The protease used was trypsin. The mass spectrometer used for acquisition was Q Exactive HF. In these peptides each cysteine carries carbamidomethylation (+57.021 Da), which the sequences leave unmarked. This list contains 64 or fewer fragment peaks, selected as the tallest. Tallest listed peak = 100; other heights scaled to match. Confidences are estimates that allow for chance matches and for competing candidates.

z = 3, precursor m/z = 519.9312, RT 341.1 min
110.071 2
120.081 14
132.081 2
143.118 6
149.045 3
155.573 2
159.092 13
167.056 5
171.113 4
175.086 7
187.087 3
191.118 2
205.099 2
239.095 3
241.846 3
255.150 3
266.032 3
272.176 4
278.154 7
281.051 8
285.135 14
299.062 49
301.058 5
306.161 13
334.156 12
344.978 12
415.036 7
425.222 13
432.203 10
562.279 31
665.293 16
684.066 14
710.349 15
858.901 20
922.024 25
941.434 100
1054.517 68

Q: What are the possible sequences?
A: VAFWLTMFHFMK, 99%

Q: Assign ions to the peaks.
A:
ion	m/z
H immonium	110.071
F immonium	120.081
a2	143.118
W immonium	159.092
b2	171.113
y2	278.154
int(FH)	285.135
int(FW-CO)	306.161
int(FW)	334.156
y3	425.222
int(FHF)	432.203
y4	562.279
y7	941.434
y8	1054.517

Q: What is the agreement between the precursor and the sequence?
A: Calculated m/z 519.9297 implies an error of +2.9 ppm.